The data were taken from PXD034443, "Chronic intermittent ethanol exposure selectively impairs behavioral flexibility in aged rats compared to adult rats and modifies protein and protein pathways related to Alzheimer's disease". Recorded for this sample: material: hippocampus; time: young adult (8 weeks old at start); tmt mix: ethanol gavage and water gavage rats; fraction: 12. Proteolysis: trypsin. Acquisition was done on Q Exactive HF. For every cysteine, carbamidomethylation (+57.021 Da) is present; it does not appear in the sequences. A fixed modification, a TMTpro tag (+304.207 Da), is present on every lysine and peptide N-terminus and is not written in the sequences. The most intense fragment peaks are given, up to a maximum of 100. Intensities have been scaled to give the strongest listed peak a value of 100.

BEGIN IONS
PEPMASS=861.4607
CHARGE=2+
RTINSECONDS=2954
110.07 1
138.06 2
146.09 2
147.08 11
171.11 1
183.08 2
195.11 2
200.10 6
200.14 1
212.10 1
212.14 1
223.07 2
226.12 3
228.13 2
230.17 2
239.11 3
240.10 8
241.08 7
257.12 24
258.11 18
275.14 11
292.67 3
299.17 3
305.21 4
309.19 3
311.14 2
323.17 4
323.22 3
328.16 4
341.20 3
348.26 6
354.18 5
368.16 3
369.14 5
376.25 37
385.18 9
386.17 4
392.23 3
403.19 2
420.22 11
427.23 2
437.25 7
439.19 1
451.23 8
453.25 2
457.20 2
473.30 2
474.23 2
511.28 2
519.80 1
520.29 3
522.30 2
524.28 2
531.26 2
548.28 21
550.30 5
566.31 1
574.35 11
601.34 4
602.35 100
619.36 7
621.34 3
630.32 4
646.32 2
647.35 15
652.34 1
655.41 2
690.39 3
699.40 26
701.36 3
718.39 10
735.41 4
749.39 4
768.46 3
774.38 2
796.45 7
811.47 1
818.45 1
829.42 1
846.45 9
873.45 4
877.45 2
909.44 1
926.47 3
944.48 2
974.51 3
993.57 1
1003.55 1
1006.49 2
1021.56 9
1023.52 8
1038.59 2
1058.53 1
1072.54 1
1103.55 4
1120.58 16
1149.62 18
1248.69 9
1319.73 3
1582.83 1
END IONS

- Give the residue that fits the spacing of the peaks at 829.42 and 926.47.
  The gap equals 97.05 and corresponds to proline (P), which has a residue mass of 97.05.

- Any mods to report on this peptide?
  None to report.

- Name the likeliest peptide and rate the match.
  APEPPPQQVAQQQ
Match probability: 0.99
Alternative assignments: none found

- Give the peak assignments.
  147.08 y1, 171.11 internal VA, 195.11 internal PP, 200.10 internal AQ, 200.14 internal QV-CO, 226.12 internal PQ, 228.13 internal QV, 257.12 y2-H2O, 258.11 y2-NH3, 275.14 y2, 299.17 internal QVA, 305.21 intact tag, 323.17 internal PPQ, 328.16 internal AQQ, 348.26 a1, 354.18 internal PQQ, 376.25 b1, 385.18 y3-H2O, 386.17 y3-NH3, 403.19 y3, 420.22 internal PPPQ, 427.23 internal QQVA, 451.23 internal PPQQ, 453.25 internal PQQV, 457.20 y4-NH3, 473.30 b2, 474.23 y4, 524.28 internal PQQVA, 548.28 internal PPPQQ, 550.30 internal PPQQV, 574.35 a3, 602.35 b3, 621.34 internal PPQQVA, 646.32 internal PEPPPQ, 647.35 internal PPPQQV, 652.34 internal PQQVAQ, 699.40 b4, 701.36 y6, 768.46 a5, 796.45 b5, 829.42 y7, 909.44 y8-NH3, 926.47 y8, 993.57 a7, 1003.55 b7-H2O, 1006.49 y9-NH3, 1021.56 b7, 1023.52 y9, 1103.55 y10-NH3, 1120.58 y10, 1149.62 b8, 1248.69 b9, 1319.73 b10

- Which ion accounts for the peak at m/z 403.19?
  mz=403.19; ion=y3; description=the last 3 residues (QQQ), charge 1+

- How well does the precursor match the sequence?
  The theoretical m/z is 861.4607, which gives an error of 0.0 ppm.

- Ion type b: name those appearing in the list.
  b1, b2, b3, b4, b5, b7, b8, b9 and b10.